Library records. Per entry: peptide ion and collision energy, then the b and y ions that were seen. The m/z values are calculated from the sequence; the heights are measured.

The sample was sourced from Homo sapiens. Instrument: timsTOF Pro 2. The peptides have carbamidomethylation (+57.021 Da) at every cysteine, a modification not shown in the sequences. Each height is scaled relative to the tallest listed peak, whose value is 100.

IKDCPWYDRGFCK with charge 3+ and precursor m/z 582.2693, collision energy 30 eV
307.143 38 y2+
357.213 44 b3+
614.782 61 y9++
694.797 30 y10++
719.832 4 b11++
752.311 100 y11++
782.361 44 y6+
799.848 5 b12++
800.376 38 b6+
816.358 39 y12++
945.425 38 y7+
963.439 27 b7+
1078.466 14 b8+
1228.557 33 y9+
1388.587 11 y10+

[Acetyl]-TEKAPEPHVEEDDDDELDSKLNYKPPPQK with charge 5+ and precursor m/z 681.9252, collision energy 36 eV
273.108 5 b2+
275.171 7 y2+
283.668 21 y5++
347.716 1 y6++
372.224 21 y3+
401.203 5 b3+
429.248 10 y7++
466.727 19 b8++
469.277 65 y4+
472.240 24 b4+
486.269 8 y8++
516.261 8 b9++
542.811 8 y9++
566.330 100 y5+
569.293 12 b5+
580.783 9 b10++
606.859 18 y10++
645.304 13 b11++
650.375 14 y11++
694.425 19 y6+
698.336 17 b6+
702.818 14 b12++
707.888 28 y12++
760.331 12 b13++
764.430 26 y13++
795.388 4 b7+
817.844 27 b14++
828.951 10 y14++
857.488 5 y7+
875.358 13 b15++
886.465 9 y15++
932.447 5 b8+
939.879 14 b16++
943.978 6 y16++
971.531 18 y8+
996.421 6 b17++
1001.492 4 y17++
1031.516 4 b9+
1053.935 3 b18++
1059.005 4 y18++
1084.615 9 y9+
1097.451 5 b19++
1123.527 5 y19++
1160.558 2 b10+
1188.048 5 y20++
1212.710 2 y10+
1237.582 3 y21++
1289.601 4 b11+
1299.742 3 y11+
1356.593 4 b23++
1404.628 2 b12+
1414.769 6 y12+
1527.853 2 y13+

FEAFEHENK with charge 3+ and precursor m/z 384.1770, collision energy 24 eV
277.118 36 b2+
348.155 51 b3+
390.198 53 y3+
402.188 51 y6++
437.706 100 y7++
502.228 36 y8++
527.257 38 y4+
656.300 52 y5+
803.368 62 y6+
874.405 19 y7+

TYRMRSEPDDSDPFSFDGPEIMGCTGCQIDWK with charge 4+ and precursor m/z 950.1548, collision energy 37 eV
333.192 48 y2+
354.684 32 b5++
425.200 28 y6++
448.219 100 y3+
453.711 55 y7++
504.234 44 y8++
561.303 82 y4+
584.250 49 y9++
612.760 48 y10++
626.275 51 b10++
678.281 58 y11++
689.362 25 y5+
734.823 4 y12++
775.831 31 b13++
847.870 66 y14++
849.392 39 y6+
876.381 48 y15++
892.881 48 b15++
906.414 45 y7+
966.415 49 b16++
1007.461 62 y8+
1023.929 37 b17++
1052.439 50 b18++
1165.487 50 b20++
1167.492 21 y9+
1222.029 64 b21++
1224.514 33 y10+
1251.542 35 b10+
1287.549 27 b22++
1316.060 45 b23++
1355.554 49 y11+
1396.075 34 b24++
1446.599 51 b25++
1468.638 35 y12+
1475.110 30 b26++
1555.125 38 b27++
1619.154 39 b28++

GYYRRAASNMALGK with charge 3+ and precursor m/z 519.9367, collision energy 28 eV
204.134 41 y2+
317.218 37 y3+
388.255 31 y4+
431.726 28 y9++
463.236 13 b8++
509.777 41 y10++
519.296 37 y5+
520.257 100 b9++
585.777 63 b10++
621.296 29 b11++
633.339 17 y6+
669.359 44 y12++
677.838 48 b12++
696.358 13 b5+
706.349 85 b13++
720.371 25 y7+
791.408 13 y8+
838.432 7 b7+